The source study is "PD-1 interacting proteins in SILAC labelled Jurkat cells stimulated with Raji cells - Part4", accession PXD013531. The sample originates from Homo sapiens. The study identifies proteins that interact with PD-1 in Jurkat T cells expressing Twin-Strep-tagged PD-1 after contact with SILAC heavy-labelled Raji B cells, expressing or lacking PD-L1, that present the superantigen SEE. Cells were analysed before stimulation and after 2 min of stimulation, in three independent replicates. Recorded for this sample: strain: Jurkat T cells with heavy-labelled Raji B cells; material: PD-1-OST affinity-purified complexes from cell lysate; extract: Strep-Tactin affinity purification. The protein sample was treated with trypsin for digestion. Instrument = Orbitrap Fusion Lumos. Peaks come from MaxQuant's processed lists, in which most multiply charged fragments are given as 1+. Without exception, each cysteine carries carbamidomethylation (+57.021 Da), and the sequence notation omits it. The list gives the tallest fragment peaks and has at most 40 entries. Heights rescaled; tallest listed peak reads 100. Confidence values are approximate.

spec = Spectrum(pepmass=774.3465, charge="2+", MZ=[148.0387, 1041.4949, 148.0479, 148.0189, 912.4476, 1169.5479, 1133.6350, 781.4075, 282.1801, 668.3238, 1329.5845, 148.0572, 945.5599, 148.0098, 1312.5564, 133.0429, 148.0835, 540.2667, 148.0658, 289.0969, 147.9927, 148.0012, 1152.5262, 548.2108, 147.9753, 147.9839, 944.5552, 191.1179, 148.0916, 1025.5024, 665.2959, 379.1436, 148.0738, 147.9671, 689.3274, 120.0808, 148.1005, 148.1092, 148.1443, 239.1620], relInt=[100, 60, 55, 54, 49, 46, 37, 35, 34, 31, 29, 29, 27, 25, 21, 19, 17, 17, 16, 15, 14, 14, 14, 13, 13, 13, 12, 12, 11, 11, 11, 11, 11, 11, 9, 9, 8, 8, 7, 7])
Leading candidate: AFCQEMLQEEPR[+10.0083]
Match confidence: firm
Mods: a heavy SILAC label on R12
Molecular formula: C58[13C]6H100N14[15N]4O22S2
Monoisotopic mass: 1546.6784 Da
Cleavages seen: 8 of 11
Species: Homo sapiens
Precursor neutral mass: 1546.678 Da
Fragment ions: 120.08: immonium F | 133.04: immonium C(cam) | 191.12: a2 | 282.18: y2 | 289.10: internal CQ | 379.14: b3 | 540.27: y4 | 665.30: y10^2 | 668.32: y5 | 781.41: y6 | 912.45: y7 | 1041.49: y8 | 1152.53: y9-NH3 | 1169.55: y9 | 1312.56: y10-NH3 | 1329.58: y10